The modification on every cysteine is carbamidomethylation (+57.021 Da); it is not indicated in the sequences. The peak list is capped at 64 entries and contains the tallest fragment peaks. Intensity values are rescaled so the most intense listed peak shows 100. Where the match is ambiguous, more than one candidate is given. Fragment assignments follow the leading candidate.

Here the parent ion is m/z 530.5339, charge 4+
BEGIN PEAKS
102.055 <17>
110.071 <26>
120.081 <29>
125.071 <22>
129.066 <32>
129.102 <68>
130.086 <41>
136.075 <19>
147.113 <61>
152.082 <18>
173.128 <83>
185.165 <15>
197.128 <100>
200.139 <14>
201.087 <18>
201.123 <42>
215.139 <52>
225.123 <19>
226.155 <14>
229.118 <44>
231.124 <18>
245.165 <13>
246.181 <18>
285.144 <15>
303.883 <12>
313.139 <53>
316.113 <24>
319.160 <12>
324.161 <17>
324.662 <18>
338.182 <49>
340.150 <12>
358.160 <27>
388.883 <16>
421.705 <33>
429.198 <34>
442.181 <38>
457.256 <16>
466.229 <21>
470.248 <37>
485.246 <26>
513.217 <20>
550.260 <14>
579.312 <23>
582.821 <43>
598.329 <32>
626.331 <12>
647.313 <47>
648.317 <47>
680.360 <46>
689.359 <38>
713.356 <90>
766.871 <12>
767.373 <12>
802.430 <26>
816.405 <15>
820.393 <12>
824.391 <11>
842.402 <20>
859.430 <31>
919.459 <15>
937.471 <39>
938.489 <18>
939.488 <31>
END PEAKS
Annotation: 147.113: y1 +K | 246.181: y2 +V | 173.128: y3 2+ +V | 802.430: y7 | 939.488: y8 +H | 470.248: y8 2+ | 582.821: y10 2+ +PK | 388.883: y10 3+ | 626.331: y16 3+ | 358.160: b3 +EID | 937.471: b16 2+ | 129.102: y1-H2O | 130.086: y1-NH3 | 225.123: b2-H2O | 340.150: b3-H2O | 102.055: a1 | 215.139: a2 | 429.198: int DDVV | 485.246: int VNRD | 110.071: H immonium
Sequence: EIDLVNRDPKHLNDDVVK (0.99)
Elemental formula: C91H151N27O31 | Theoretical neutral mass: 2118.1069 Da | Error: -0.2 ppm | Bond coverage: 8 of 17 | Taxon: Homo sapiens | Observed mass: 2118.106 Da | Order not fixed by the main ion series: E1-I2, L4-D8, P9-K10, L12-D15

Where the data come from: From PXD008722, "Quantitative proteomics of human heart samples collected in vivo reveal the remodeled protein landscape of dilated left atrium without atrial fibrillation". Origin (species): Homo sapiens. Conditions of this sample: material: right atrium biopsy; clinical group: mitral valve regurgitation; fraction: 1. Protease for the digest: trypsin. MS instrument: Q Exactive | fragmentation: HCD.